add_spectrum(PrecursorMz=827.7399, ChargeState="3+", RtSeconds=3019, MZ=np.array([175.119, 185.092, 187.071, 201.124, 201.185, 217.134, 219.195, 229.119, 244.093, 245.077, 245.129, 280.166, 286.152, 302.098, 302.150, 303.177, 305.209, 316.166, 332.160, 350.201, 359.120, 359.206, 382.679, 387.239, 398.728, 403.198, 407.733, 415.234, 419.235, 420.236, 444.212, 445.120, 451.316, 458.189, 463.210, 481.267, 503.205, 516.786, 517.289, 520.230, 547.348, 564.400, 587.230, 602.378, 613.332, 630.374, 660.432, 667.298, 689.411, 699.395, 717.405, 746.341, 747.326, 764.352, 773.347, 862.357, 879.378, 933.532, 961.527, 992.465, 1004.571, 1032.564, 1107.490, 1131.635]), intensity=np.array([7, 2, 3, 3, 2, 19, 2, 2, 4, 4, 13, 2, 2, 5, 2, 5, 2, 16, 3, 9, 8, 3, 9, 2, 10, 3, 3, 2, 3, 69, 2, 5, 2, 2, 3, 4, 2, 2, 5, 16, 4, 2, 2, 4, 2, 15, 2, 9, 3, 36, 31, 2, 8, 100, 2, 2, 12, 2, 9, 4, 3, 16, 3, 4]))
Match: [iTRAQ8plex]-DPLSPFAVGGEDLDPFGC[Carbamidomethyl]QR (confidence 99%)
Modified residues: an iTRAQ 8-plex tag on the N-terminus and carbamidomethylation on C18
Chemical formula: C102[13C]7H165N28[15N]O35S
Monoisotopic mass: 2480.1949 Da
Precursor error: +1.2 ppm
Intensity explained: 88%
Bonds covered: 16 of 19
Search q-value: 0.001
Protein match: Proteasome inhibitor PI31 subunit (Psmf1, Q5XIU5)
Protein positions: 186-205
Neutral mass: 2480.198 Da
Matched peaks: y1 (175.119); SP internal (185.092); GE internal (187.071); LS internal (201.124); PF-CO internal (217.134); DL internal (229.119); GGE internal (244.093); ED internal (245.077); PF internal (245.129); y2-NH3 (286.152); GED internal (302.098); PFG internal (302.150); y2 (303.177); cleaved tag (305.209); PFA internal (316.166); SPF internal (332.160); GGED internal (359.120); y6²⁺ (382.679); SPFA internal (403.198); PFAV internal (415.234); b1 (420.236); y3 (463.210); y4-NH3 (503.205); b2 (517.289); y4 (520.230); a3 (602.378); PLSPFA internal (613.332); b3 (630.374); y5 (667.298); a4 (689.411); b4-H2O (699.395); b4 (717.405); y6-NH3 (747.326); y6 (764.352); y7-NH3 (862.357); y7 (879.378); a6 (933.532); b6 (961.527); y8 (992.465); a7 (1004.571); b7 (1032.564); y9 (1107.490); b8 (1131.635)

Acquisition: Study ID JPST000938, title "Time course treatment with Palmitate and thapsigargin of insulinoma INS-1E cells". The sample was obtained from Rattus rattus. The peptides come from proteins digested with trypsin. How were the spectra acquired? On LTQ Orbitrap Velos, using HCD.